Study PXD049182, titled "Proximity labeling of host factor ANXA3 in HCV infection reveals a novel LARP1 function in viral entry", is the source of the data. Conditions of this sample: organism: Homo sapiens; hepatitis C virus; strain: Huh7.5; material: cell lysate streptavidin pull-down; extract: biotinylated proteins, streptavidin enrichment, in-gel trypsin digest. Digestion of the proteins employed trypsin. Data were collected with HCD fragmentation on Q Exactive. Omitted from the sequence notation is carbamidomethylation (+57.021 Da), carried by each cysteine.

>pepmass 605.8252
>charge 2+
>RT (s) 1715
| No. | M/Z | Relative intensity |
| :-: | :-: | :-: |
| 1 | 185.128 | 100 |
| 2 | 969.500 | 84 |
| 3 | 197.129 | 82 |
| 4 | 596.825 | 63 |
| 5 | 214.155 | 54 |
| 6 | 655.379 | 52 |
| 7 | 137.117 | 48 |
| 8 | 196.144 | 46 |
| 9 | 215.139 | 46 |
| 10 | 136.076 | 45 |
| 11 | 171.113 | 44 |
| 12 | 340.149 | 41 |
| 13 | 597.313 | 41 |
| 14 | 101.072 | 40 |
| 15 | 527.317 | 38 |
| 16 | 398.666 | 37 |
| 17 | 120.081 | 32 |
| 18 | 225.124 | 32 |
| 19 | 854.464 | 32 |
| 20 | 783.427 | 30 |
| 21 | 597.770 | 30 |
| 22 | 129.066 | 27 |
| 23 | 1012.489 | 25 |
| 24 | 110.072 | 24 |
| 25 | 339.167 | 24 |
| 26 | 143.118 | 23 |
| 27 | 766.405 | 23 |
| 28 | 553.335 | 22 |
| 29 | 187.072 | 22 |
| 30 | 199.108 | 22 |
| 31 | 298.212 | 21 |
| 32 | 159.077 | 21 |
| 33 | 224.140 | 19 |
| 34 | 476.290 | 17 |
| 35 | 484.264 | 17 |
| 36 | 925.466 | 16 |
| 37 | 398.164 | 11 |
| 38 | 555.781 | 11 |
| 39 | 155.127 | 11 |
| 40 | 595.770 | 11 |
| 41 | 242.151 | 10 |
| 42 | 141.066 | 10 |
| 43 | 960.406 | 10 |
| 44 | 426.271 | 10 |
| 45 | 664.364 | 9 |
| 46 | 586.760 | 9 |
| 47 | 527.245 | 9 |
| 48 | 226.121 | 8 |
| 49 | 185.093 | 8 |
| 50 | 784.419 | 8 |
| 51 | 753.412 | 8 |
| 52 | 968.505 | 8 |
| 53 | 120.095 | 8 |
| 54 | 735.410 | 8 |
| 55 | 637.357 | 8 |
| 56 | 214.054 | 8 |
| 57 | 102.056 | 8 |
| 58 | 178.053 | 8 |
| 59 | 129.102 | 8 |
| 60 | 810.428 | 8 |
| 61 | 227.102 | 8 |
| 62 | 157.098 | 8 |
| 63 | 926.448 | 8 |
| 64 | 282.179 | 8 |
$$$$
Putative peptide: QLDAQQTQLR[Label:13C(6)15N(4)] (99%)
Formula: C43[13C]6H85N13[15N]4O18; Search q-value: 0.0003; From protein: DNA excision repair protein ERCC-5 (ERCC5, P28715); Precursor neutral mass: 1209.636 Da; Order not fixed by the main ion series: Q1-L2
Matched peaks: 185.13 [y1], 969.50 [y8], 596.83 [p-H2O 2+], 214.16 [a2], 655.38 [y5], 340.15 [b3-NH3], 597.31 [p-NH3 2+], 101.07 [a1], 527.32 [y4], 225.12 [b2-NH3], 854.46 [y7], 783.43 [y6], 339.17 [b3-H2O], 766.41 [y6-NH3], 187.07 [DA internal], 298.21 [y2], 159.08 [DA-CO internal], 224.14 [b2-H2O], 242.15 [b2], 426.27 [y3], 637.36 [y5-H2O]